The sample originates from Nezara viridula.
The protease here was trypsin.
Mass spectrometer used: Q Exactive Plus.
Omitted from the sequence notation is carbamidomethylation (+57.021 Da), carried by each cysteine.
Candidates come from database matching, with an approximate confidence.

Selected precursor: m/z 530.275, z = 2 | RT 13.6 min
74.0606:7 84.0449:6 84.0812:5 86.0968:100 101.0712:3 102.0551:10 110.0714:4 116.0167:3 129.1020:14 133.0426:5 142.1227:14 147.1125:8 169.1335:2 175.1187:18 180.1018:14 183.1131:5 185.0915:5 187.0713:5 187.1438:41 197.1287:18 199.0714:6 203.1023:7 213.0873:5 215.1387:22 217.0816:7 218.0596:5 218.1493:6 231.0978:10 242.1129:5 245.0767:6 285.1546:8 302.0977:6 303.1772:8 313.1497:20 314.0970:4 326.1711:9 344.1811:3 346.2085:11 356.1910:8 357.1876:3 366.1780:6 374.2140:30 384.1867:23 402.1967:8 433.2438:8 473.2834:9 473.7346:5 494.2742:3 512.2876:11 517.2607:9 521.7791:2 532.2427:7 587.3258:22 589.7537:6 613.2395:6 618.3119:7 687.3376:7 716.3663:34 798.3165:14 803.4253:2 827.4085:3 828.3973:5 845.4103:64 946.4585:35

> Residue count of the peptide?
Residues: 9.

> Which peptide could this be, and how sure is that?
ITEENVAQR
Confidence: 99%

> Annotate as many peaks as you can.
175.1187 -> y1+; 303.1772 -> y2+; 374.2140 -> y3+; 473.2834 -> y4+; 587.3258 -> y5+; 716.3663 -> y6+; 845.4103 -> y7+; 946.4585 -> y8+; 473.7346 -> y8++; 215.1387 -> b2+; 344.1811 -> b3+; 357.1876 -> y3-NH3+; 197.1287 -> b2-H2O+; 326.1711 -> b3-H2O+; 187.1438 -> a2+; 203.1023 -> int TE-CO; 213.0873 -> int TE-H2O; 231.0978 -> int TE; 285.1546 -> int NVA; 74.0606 -> immonium T; 84.0449 -> immonium E-H2O; 86.0968 -> immonium L/I; 101.0712 -> immonium Q; 102.0551 -> immonium E

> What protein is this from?
Alpha-mannosidase (NEZAVI_LOCUS7866, A0A9P0HA20), residues 348 to 356.

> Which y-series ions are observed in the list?
y1, y2, y3, y4, y5, y6, y7 and y8.